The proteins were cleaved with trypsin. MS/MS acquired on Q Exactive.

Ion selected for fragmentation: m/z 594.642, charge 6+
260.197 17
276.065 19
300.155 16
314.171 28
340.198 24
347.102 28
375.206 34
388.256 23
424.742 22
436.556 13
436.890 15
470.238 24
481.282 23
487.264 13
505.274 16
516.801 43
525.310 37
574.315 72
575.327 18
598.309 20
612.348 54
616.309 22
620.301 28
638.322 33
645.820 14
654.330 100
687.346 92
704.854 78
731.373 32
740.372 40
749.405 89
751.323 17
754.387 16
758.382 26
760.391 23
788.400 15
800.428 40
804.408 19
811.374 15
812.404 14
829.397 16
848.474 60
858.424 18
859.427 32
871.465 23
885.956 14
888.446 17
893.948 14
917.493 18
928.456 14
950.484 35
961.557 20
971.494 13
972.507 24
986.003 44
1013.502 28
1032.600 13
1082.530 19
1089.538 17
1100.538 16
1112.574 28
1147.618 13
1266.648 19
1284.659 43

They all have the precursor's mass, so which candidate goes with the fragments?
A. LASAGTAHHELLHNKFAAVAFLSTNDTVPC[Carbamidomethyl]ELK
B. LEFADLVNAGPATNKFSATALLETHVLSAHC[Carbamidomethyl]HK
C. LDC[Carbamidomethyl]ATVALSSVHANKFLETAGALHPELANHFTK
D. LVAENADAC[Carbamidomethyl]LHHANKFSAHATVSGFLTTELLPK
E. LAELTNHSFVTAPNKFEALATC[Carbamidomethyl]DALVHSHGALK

E

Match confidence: 99%
Peak annotations: 260.197: y2 | 276.065: int C[Carbamidomethyl]D | 300.155: int DAL | 314.171: b3 | 340.198: int PNK | 347.102: int C[Carbamidomethyl]DA | 375.206: y7^2 | 388.256: y4 | 424.742: y8^2 | 436.556: y12^3 | 436.890: y12^3 isotope | 470.238: y13^3 | 481.282: y9^2 | 487.264: int PNKF | 516.801: y10^2 | 525.310: y5 | 574.315: y11^2 | 598.309: y17^3 | 612.348: y6 | 616.309: int PNKFE | 645.820: y12-17^2 | 654.330: y12^2 | 687.346: int PNKFEA | 704.854: y13^2 | 740.372: y14^2 | 749.405: y7 | 760.391: y21^3 | 788.400: y15-17^2 | 848.474: y8 | 885.956: b16^2 | 888.446: y17-17^2 | 950.484: b17^2 | 961.557: y9 | 986.003: b18^2 | 1013.502: b9 | 1032.600: y10 | 1112.574: b10 | 1147.618: y11 | 1266.648: b12-18 | 1284.659: b12